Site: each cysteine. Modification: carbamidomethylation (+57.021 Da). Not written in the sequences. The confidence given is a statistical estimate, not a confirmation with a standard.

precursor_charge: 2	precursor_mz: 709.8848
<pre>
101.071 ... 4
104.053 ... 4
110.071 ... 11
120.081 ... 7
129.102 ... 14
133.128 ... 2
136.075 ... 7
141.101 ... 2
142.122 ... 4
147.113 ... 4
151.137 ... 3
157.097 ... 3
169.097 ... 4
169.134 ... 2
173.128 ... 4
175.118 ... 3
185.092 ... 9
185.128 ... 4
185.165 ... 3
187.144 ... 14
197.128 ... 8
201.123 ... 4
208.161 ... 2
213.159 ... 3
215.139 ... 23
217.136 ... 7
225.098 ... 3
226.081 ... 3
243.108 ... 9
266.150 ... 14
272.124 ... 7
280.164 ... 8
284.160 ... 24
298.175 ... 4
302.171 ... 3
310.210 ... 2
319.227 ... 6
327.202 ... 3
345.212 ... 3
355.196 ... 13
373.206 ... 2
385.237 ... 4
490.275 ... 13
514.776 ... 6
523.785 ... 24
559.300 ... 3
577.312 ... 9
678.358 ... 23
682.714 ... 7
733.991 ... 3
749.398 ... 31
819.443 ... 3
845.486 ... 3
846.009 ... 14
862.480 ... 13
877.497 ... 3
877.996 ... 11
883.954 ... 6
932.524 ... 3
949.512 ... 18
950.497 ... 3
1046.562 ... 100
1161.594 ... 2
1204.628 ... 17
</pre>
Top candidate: LTSAPSLATSPAFR (confident, 99%)
Mods: none | Chemical formula: C63H103N17O20 | Error: -1.0 ppm | Share of listed intensity explained: 69% | Cleavages seen: 10 of 13 | Protein match: Alpha-N-acetylglucosaminidase (NAGLU, P54802) | Location: 544-557 | Residues the ladder does not order: L1-T2, P11-F13
Ion assignments:
1046.562	y10
749.398	y7
523.785	y10(2+)
284.160	b3-H2O
215.139	b2
678.358	y6
949.512	y9
1204.628	y12
187.144	a2
862.480	y8
355.196	b4-H2O
490.275	y4
185.092	int PS
577.312	y5
280.164	int PSL-H2O
197.128	b2-H2O
120.081	imm. F
514.776	y10-H2O(2+)
173.128	int SL-CO
298.175	int PSL
185.128	int LA
201.123	int SL
169.097	int AP
559.300	y11(2+)
302.171	b3
175.118	y1
345.212	a4
157.097	int PS-CO
141.101	int AP-CO
373.206	b4

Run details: The sample was prepared from Homo sapiens. Recorded for this sample: strain: HCA2-hTert; material: primary fibroblasts; genotype: ATG5 knockout; treatment: heavy SILAC labeling (13C6 Arg, 13C6 Lys); time: 4 days of labeling; medium: SILAC MEM with 15% dialyzed FBS; setting: confluent quiescent culture; fraction: 7. The technique used to fragment the peptides was HCD.